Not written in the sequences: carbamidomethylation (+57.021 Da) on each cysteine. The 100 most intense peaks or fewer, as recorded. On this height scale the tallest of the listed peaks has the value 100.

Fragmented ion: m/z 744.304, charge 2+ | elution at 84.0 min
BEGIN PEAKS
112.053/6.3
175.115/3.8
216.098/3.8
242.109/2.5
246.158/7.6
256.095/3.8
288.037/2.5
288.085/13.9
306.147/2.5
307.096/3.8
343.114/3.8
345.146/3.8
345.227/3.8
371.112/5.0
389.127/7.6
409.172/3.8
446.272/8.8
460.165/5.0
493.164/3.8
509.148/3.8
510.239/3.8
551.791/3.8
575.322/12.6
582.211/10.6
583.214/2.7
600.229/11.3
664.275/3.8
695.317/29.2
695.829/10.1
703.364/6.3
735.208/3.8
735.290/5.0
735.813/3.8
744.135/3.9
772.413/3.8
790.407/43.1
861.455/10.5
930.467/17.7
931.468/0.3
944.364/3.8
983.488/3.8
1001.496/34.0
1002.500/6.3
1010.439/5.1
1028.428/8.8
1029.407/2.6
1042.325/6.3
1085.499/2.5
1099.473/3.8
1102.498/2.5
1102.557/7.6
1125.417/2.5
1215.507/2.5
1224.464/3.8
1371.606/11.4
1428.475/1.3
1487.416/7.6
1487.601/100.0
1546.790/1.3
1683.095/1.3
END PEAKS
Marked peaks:
y(2) +AR 246.158
y(3) +V 345.227
y(4) +T 446.272
y(5) +E 575.322
y(6) +Q 703.364
y(7) +S 790.407
y(8) +A 861.455
y(9) +S(ph) 1028.428
y(10) +A 1099.473
b(3) +DGD 288.085
b(4) +T 389.127
b(5) +A 460.165
b(10) 1042.325
y(9)-H3PO4 930.467
y(9)-H2O 1010.439
y(10)-H3PO4 1001.496
y(11)-H3PO4 1102.557
b(4)-H2O 371.112
b(7)-H3PO4 600.229
b(10)-H3PO4 944.364
b(12)-H2O 1224.464
b(13)-H3PO4 1215.507
p-H3PO4++ 695.317
p-H2O++ 735.290
p 1487.601
SQ internal 216.098
y(9)-H3PO4 isotope 931.468
y(10)-H3PO4 isotope 1002.500
Proposed peptide: DGDTAS(ph)ASQETVAR, almost certain
Mods: phosphorylation on S6; Share of listed intensity explained: 74%; Backbone bonds with an ion: 10 of 13; Residues whose order the peaks leave open: D1-D3, A13-R14

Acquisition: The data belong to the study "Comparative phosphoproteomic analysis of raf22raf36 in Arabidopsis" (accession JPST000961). Organism(s): Arabidopsis thaliana. Proteins were proteolysed with trypsin. Spectra were acquired on TripleTOF 5600.